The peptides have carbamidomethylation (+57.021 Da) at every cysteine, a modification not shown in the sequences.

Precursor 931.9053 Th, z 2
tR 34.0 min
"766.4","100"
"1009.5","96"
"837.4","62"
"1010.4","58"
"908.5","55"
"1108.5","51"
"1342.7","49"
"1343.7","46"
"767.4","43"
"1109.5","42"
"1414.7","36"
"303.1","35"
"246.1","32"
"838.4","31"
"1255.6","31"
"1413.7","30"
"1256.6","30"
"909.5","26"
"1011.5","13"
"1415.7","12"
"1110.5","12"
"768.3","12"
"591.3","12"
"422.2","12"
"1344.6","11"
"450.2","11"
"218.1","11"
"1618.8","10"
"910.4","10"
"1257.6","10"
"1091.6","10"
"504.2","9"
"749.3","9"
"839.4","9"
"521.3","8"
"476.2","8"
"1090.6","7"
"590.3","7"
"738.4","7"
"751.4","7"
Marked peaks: a2 = 218.1; b2 = 246.1; b3 = 303.1; y3 = 422.2; b4 = 450.2; b5-NH3 = 504.2; b5 = 521.3; b6-H2O = 590.3; b6-NH3 = 591.3; b7-NH3 = 738.4; y6-NH3 = 749.3; y6 = 766.4; y6 isotope = 767.4; y7 = 837.4; y7 isotope = 838.4; y8 = 908.5; y8 isotope = 909.5; y9 = 1009.5; y9 isotope = 1010.4; y10-H2O = 1090.6; y10-NH3 = 1091.6; y10 = 1108.5; y10 isotope = 1109.5; y11 = 1255.6; y11 isotope = 1256.6; y12 = 1342.7; y12 isotope = 1343.7; y13 = 1413.7
Top candidate: NMGFASFVTAAPCSSCR
Certainty: 99%
PTMs: only the fixed ones; Error: +2.7 ppm; Source protein: Chaperone protein DnaJ (Nmar_0097, A9A136); Location: 185-201; Protein's organism: Nitrosopumilus maritimus; Residues the ladder does not order: N1-M2, P12-S14, S15-R17

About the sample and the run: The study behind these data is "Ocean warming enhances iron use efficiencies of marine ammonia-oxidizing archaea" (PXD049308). Sample: Nitrosopumilus maritimus SCM1. Conditions of this sample: strain: SCM1; material: whole cells; medium: trace metal clean medium with 1 mM ammonia. The digest was prepared with trypsin. Data were collected on Orbitrap Fusion. Low-resolution MS/MS; allow 0.5 m/z on fragment masses.